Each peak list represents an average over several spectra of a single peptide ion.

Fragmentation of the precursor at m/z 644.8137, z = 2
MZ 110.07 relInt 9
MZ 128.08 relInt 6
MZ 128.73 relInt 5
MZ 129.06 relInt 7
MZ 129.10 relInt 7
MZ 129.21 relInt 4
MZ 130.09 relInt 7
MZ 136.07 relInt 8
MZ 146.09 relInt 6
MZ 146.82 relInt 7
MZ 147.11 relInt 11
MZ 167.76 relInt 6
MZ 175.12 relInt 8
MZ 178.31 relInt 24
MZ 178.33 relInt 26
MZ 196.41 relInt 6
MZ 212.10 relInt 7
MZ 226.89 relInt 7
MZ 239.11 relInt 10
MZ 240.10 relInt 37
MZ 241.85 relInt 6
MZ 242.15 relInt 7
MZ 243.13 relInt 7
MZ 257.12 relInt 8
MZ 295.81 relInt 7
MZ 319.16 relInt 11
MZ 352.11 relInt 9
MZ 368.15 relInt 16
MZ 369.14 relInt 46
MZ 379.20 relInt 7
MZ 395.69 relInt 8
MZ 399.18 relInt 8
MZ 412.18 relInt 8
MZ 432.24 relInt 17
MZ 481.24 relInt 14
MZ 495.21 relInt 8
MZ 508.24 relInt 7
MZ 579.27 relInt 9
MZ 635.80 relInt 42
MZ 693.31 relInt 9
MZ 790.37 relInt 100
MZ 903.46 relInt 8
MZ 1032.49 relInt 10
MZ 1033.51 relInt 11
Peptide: QQEIPNAETMK (almost certain, 99%)
Modifications: none
Molecular formula: C53H89N15O20S
Calculated mass: 1287.6129 Da
Explained intensity: 66%
Backbone bonds with an ion: 8 of 10
Organism: Escherichia coli
Peak identities: 129.10 is y1-18; 130.09 is y1-17; 147.11 is y1; 212.10 is internal-PN; 239.11 is b2-18; 240.10 is b2-17; 243.13 is internal-EI; 257.12 is b2; 368.15 is b3-18; 369.14 is b3-17; 379.20 is y3; 395.69 is y7^2+; 412.18 is internal-PNAE; 481.24 is b4-18; 508.24 is y4; 579.27 is y5; 635.80 is prec-18^2+; 693.31 is y6; 790.37 is y7; 903.46 is y8; 1032.49 is y9; 1033.51 is y9 13C

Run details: The sample was obtained from Escherichia coli. How were the ions fragmented? By HCD.